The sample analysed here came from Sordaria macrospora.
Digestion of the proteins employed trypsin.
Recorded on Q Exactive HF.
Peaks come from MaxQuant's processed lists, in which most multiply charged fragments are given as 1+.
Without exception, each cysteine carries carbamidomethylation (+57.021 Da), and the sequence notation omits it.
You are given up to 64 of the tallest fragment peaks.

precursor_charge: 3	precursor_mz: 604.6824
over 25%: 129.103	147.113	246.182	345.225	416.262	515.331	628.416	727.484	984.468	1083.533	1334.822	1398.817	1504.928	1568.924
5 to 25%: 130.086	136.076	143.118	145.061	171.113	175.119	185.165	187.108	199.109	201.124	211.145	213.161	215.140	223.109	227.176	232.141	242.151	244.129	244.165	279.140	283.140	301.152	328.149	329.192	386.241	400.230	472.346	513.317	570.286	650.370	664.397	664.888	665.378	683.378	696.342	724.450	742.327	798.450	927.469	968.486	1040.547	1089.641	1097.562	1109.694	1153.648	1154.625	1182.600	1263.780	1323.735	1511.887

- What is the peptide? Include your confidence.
  SGVGIAAM[+15.9949]GVLRPDLIVK
Conf.: 0.99

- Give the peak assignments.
  147.11 → y1
246.18 → y2
472.35 → y4
664.40 → y12++
1398.82 → y13
1568.92 → y15
145.06 → b2
244.13 → b3
301.15 → b4
129.10 → y1-H2O
130.09 → y1-NH3
1263.78 → y12-CH4SO
1334.82 → y13-CH4SO
1504.93 → y15-CH4SO
283.14 → b4-H2O
242.15 → int GIA

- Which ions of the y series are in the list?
  y1, y2, y4, y12, y13 and y15.